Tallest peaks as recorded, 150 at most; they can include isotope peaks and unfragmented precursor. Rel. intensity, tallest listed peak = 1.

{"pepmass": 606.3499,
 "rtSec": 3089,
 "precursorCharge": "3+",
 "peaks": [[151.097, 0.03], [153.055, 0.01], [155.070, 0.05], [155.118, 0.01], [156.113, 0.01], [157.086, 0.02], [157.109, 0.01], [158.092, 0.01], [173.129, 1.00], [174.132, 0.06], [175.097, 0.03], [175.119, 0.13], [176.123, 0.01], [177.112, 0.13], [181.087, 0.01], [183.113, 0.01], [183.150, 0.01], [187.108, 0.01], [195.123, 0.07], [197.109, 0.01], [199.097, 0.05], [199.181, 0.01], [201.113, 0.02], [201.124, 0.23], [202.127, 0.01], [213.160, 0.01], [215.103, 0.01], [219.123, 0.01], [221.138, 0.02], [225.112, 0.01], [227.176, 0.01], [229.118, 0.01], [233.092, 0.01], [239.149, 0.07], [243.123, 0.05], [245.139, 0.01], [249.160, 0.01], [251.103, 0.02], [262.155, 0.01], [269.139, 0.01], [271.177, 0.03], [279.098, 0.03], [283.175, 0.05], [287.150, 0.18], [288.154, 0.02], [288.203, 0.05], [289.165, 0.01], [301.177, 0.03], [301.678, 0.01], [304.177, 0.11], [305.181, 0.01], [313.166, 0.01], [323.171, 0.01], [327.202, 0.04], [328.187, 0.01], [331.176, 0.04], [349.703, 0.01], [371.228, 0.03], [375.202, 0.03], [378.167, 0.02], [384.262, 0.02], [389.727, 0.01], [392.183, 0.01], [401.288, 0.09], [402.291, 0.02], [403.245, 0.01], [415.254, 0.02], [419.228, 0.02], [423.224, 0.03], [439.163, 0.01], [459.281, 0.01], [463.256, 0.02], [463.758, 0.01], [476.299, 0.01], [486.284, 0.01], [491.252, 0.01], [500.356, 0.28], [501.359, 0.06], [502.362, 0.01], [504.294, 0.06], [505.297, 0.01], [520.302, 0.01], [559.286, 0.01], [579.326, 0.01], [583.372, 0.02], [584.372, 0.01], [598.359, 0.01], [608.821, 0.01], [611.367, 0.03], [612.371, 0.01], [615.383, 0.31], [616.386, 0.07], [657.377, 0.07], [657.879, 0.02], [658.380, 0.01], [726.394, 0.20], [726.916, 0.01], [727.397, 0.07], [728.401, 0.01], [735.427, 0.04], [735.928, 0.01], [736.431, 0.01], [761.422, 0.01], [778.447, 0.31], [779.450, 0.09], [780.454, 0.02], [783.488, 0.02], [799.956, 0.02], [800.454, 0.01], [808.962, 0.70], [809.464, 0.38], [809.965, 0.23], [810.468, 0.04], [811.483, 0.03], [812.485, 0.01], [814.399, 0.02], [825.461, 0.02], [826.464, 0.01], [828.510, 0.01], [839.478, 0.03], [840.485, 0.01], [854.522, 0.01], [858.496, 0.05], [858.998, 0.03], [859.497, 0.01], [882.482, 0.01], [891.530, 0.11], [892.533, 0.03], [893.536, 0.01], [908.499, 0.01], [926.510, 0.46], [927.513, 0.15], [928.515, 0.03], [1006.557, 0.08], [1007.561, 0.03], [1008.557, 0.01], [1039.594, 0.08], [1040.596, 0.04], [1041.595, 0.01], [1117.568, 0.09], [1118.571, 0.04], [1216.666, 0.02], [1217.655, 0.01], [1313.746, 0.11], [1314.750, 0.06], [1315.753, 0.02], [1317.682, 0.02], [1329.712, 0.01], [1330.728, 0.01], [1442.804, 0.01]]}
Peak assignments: 175.119 -> y1+ | 288.203 -> y2+ | 401.288 -> y3+ | 500.356 -> y4+ | 615.383 -> y5+ | 778.447 -> y6+ | 389.727 -> y6++ | 891.530 -> y7+ | 1006.557 -> y8+ | 1313.746 -> y11+ | 657.377 -> y11++ | 735.427 -> y12++ | 808.962 -> y13++ | 858.496 -> y14++ | 201.124 -> b2+ | 504.294 -> b4+ | 301.177 -> b5++ | 349.703 -> b6++ | 811.483 -> b7+ | 926.510 -> b8+ | 1039.594 -> b9+ | 520.302 -> b9++ | 1317.682 -> b11+ | 157.109 -> y1-H2O+ | 158.092 -> y1-NH3+ | 271.177 -> y2-NH3+ | 384.262 -> y3-NH3+ | 598.359 -> y5-NH3+ | 761.422 -> y6-NH3+ | 726.916 -> y12-NH3++ | 799.956 -> y13-H2O++ | 183.113 -> b2-H2O+ | 486.284 -> b4-H2O+ | 908.499 -> b8-H2O+ | 173.129 -> a2+ | 476.299 -> a4+ | 783.488 -> a7+ | 187.108 -> DV-CO internal | 199.181 -> LI-CO internal | 213.160 -> VL internal | 215.103 -> DV internal | 227.176 -> LI internal | 229.118 -> LD internal | 251.103 -> YD-CO internal | 279.098 -> YD internal | 304.177 -> FR internal | 328.187 -> DVL internal | 378.167 -> YDV internal | 392.183 -> DIY internal | 403.245 -> VFR internal | 423.224 -> PPLD internal | 491.252 -> IYDV internal | 174.132 -> a2+ isotope | 176.123 -> y1+ isotope | 202.127 -> b2+ isotope | 301.678 -> b5++ isotope | 305.181 -> FR internal isotope | 402.291 -> y3+ isotope | 501.359 -> y4+ isotope | 502.362 -> y4+ 2nd isotope | 505.297 -> b4+ isotope | 616.386 -> y5+ isotope | 657.879 -> y11++ isotope | 658.380 -> y11++ 2nd isotope | 735.928 -> y12++ isotope | 736.431 -> y12++ 2nd isotope | 779.450 -> y6+ isotope | 780.454 -> y6+ 2nd isotope | 800.454 -> y13-H2O++ isotope | 809.464 -> y13++ isotope | 809.965 -> y13++ 2nd isotope | 810.468 -> y13++ 3rd isotope | 812.485 -> b7+ isotope | 858.998 -> y14++ isotope | 859.497 -> y14++ 2nd isotope | 892.533 -> y7+ isotope | 893.536 -> y7+ 2nd isotope | 927.513 -> b8+ isotope | 928.515 -> b8+ 2nd isotope | 1007.561 -> y8+ isotope | 1008.557 -> y8+ 2nd isotope | 1040.596 -> b9+ isotope | 1041.595 -> b9+ 2nd isotope | 1314.750 -> y11+ isotope | 1315.753 -> y11+ 2nd isotope
Peptide call: TVFRPPLDIYDVLIR - 99%
Mods: none | Elemental formula: C86H137N21O22 | Precursor mass error: +1.7 ppm | Backbone bonds with an ion: 14 of 14 | Species: Homo sapiens

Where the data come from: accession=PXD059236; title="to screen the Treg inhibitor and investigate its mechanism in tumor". The sample comes from Homo sapiens. The sample: strain: HEK293T expressing RUNX1-Clu-Myc; genotype: overexpression of RUNX1-Clu-Myc; treatment: MG132 then Lanatoside C; dose: MG132 5 µM; time: MG132 1 h, then Lanatoside C 6 h. Proteins were proteolysed with trypsin. Fragmentation: HCD; instrument: Orbitrap Fusion Lumos.